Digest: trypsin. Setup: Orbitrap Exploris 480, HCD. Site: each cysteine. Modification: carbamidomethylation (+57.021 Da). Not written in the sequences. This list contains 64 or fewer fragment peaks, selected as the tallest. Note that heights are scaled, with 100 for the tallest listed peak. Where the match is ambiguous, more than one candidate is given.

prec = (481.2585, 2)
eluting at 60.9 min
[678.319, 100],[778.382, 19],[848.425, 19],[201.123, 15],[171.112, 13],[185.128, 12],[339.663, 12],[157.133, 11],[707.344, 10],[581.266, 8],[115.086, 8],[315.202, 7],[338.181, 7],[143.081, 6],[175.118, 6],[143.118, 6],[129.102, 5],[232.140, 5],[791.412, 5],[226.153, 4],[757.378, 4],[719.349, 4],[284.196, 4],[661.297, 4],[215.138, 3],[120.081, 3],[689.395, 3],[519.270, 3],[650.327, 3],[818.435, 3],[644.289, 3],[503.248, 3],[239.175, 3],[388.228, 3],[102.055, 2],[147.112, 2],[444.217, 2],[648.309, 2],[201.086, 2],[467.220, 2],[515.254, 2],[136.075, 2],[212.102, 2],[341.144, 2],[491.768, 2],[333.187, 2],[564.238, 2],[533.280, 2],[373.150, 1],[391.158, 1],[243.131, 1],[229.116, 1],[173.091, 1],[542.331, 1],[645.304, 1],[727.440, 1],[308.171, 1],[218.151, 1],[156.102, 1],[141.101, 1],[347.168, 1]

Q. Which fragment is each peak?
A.
- 175.12: y1+
- 338.18: y2+
- 467.22: y3+
- 581.27: y4+
- 678.32: y5+
- 339.66: y5++
- 848.43: y7+
- 171.11: b2+
- 284.20: b3+
- 564.24: y4-NH3+
- 661.30: y5-NH3+
- 143.12: a2+
- 212.10: int PN
- 341.14: int PNE
- 102.06: Imm-E
- 136.08: Imm-Y

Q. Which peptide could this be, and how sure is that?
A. IGIPNEYR
Estimated confidence: 0.99
Other candidates: n/a
Probably co-isolated: DIDDPKLEAPDGR/3 at m/z 480.90, with b2+ 229.12, y2+ 232.14, y3+ 347.17, y4+ 444.22, y5+ 515.25, y7+ 757.38